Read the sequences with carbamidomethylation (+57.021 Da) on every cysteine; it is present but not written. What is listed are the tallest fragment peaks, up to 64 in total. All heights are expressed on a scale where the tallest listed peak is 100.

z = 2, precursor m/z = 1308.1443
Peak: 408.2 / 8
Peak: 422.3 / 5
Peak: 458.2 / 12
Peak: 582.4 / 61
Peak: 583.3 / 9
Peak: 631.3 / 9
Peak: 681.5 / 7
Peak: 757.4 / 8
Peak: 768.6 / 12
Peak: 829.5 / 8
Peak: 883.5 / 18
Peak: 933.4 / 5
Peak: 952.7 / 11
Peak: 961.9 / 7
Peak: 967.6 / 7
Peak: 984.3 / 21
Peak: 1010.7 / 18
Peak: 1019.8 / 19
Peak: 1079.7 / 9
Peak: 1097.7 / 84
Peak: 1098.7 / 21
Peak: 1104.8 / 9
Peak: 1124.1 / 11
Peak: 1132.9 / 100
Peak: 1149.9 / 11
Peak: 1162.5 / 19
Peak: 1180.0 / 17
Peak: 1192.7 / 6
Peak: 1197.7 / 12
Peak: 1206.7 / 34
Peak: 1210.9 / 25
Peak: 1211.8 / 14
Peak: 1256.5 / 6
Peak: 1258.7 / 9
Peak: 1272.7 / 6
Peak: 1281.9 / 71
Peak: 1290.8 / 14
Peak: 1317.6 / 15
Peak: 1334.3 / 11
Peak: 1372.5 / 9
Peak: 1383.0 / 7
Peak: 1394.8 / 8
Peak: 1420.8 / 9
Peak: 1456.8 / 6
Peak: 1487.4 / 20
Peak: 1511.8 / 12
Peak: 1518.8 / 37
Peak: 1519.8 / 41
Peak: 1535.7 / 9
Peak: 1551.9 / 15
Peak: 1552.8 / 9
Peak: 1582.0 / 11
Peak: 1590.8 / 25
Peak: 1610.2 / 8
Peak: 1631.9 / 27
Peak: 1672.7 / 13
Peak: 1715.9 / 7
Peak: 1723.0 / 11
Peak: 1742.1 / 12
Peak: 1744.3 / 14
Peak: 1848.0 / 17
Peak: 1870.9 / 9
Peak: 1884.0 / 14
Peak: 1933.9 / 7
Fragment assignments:
y4	582.4
y5	681.5
y6	768.6
y7	883.5
y9	1097.7
y10	1210.9
y11	1281.9
y12	1394.8
y17^2+	1019.8
y19^2+	1132.9
b13	1518.8
b14	1631.9
b16	1848.0
y8-NH3	967.6
y9-H2O	1079.7
y10-H2O	1192.7
y14-H2O	1723.0
y17-H2O^2+	1010.7
b15-NH3	1715.9
y4 M+1	583.3
y9 M+1	1098.7
y10 M+1	1211.8
b13 M+1	1519.8
Match: GFFPEPAECWLAILTDSVPFYR [90%]
PTMs: only the fixed ones
Chemical formula: C125H175N27O33S
Calculated mass: 2614.2566 Da
Mass error: +6.7 ppm
Backbone bonds with an ion: 11 of 21
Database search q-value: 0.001

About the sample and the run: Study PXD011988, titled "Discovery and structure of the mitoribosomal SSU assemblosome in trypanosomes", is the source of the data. Derived from Trypanosoma brucei brucei TREU927. Experimental condition: strain: TREU927; material: affinity-purified mitoribosomal small subunit assembly intermediate. Enzyme used for proteolysis: trypsin. The experiment used LTQ Orbitrap Elite as its mass spectrometer. Fragment tolerance: 0.5 m/z.